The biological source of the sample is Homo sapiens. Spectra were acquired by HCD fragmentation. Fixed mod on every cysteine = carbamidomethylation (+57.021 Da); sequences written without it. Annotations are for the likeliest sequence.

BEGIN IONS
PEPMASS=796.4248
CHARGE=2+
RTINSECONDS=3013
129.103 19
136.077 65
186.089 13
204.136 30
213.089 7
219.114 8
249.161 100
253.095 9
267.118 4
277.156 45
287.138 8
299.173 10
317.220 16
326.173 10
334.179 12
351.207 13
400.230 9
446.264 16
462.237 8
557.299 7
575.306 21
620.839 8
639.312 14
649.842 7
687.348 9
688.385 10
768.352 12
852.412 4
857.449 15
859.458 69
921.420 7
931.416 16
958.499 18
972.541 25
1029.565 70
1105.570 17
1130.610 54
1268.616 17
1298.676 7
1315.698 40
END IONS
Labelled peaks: [(129.10, "y1-H2O+"), (136.08, "immonium Y"), (186.09, "internal GQ"), (204.14, "y2+"), (249.16, "a2+"), (277.16, "b2+"), (287.14, "internal GQT"), (299.17, "internal LGQ"), (317.22, "y3+"), (334.18, "b3+"), (446.26, "y4+"), (462.24, "b4+"), (557.30, "y5-H2O+"), (575.31, "y5+"), (620.84, "y12-H2O++"), (649.84, "y13-NH3++"), (688.39, "y6+"), (859.46, "y8+"), (972.54, "y9+"), (1029.57, "y10+"), (1130.61, "y11+"), (1298.68, "y13-NH3+"), (1315.70, "y13+")]
Ranked matches:
#1 YLGQTGLGNIEELGK	99%
PTMs: none
Molecular formula: C70H114N18O24
Theoretical neutral mass: 1590.8253 Da
Share of listed intensity explained: 78%
Backbone bonds with an ion: 11 of 14
Protein: Chondroitin sulfate synthase 3 (CHSY3, Q70JA7)
Neutral mass: 1590.835 Da